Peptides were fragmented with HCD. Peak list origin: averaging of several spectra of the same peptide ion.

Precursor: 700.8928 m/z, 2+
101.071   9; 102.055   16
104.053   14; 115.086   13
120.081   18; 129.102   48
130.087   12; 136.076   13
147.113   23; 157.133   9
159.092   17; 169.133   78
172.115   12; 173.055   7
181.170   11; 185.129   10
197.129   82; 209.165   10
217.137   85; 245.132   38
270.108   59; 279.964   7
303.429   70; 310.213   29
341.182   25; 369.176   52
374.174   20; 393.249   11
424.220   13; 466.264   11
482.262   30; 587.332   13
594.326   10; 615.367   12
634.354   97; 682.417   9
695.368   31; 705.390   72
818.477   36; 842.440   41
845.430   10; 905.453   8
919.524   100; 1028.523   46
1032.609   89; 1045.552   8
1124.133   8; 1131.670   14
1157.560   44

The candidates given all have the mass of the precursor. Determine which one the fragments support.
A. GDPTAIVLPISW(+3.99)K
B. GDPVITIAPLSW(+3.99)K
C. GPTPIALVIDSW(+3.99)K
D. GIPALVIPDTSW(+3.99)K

B
Match counts for b and y ions: 6 for A, 12 for B, 3 for C and 3 for D.

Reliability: 0.99
Interpreted peaks:
ion	m/z
y1-18	129.102
y1-17	130.087
y1	147.113
internal-IA-28	157.133
imm. W	159.092
internal-PV-28	169.133
b2	173.055
internal-IA	185.129
internal-PV	197.129
b3	270.108
internal-PVI	310.213
a4	341.182
b4	369.176
y3	424.220
b5	482.262
y5	634.354
y6	705.390
y7	818.477
y8	919.524
y9	1032.609
y10	1131.670